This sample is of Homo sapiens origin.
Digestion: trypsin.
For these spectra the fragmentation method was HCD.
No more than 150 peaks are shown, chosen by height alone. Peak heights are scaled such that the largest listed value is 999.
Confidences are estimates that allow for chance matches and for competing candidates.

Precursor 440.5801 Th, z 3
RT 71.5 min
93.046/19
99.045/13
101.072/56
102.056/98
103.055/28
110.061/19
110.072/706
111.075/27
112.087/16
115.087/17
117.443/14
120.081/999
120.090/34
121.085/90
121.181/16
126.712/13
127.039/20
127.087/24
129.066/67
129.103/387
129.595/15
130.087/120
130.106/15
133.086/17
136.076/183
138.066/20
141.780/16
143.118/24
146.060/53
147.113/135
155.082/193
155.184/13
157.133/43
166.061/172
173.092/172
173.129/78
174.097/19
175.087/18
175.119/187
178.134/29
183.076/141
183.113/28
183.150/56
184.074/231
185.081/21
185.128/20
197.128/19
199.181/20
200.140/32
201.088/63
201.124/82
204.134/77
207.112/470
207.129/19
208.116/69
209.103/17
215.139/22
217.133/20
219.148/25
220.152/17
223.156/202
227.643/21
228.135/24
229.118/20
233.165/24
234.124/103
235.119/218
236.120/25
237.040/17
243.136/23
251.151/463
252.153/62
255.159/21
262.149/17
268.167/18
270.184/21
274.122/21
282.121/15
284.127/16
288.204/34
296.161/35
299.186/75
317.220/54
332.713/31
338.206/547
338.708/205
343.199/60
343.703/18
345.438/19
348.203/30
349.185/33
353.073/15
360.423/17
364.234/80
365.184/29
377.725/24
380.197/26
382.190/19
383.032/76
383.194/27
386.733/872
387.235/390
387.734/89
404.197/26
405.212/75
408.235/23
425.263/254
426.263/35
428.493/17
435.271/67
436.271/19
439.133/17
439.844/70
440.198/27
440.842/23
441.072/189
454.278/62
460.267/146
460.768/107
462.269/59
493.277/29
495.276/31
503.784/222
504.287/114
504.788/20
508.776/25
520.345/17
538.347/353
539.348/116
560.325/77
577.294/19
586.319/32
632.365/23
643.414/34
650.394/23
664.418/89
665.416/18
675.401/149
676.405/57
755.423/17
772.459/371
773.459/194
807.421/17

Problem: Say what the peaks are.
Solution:
- y1, 175.119
- y2, 288.204
- y3, 425.263
- y4, 538.347
- y5, 675.401
- y5²⁺, 338.206
- y6, 772.459
- y6²⁺, 386.733
- y7²⁺, 460.267
- y8²⁺, 503.784
- y9²⁺, 560.325
- b2, 201.088
- y3-NH3, 408.235
- b2-H2O, 183.076
- b3-H2O, 296.161
- b4-H2O, 383.194
- a1, 102.056
- a2, 173.092
- int AL-CO, 157.133
- int LS-CO, 173.129
- int LS-H2O, 183.113
- int AL, 185.128
- int LS, 201.124
- int HL-CO, 223.156
- int PH, 235.119
- int HL, 251.151
- int PHL, 348.203
- int LHL, 364.234
- int FPH, 382.190
- int FPHL, 495.276
- imm(H), 110.072
- imm(R-NH3), 112.087
- imm(F), 120.081
- imm(H) 13C, 111.075
- imm(F) 13C, 121.085
- a2 13C, 174.097
- int PH 13C, 236.120
- int HL 13C, 252.153
- y5²⁺ 13C, 338.708
- y6²⁺ 13C, 387.235
- y6²⁺ 13C2, 387.734
- y3 13C, 426.263
- y7²⁺ 13C, 460.768
- y8²⁺ 13C, 504.287
- y8²⁺ 13C2, 504.788
- y4 13C, 539.348
- y5 13C, 676.405
- y6 13C, 773.459

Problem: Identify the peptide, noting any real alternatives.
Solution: EALSFPHLHLR (99%)

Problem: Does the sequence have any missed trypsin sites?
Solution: Count: 0.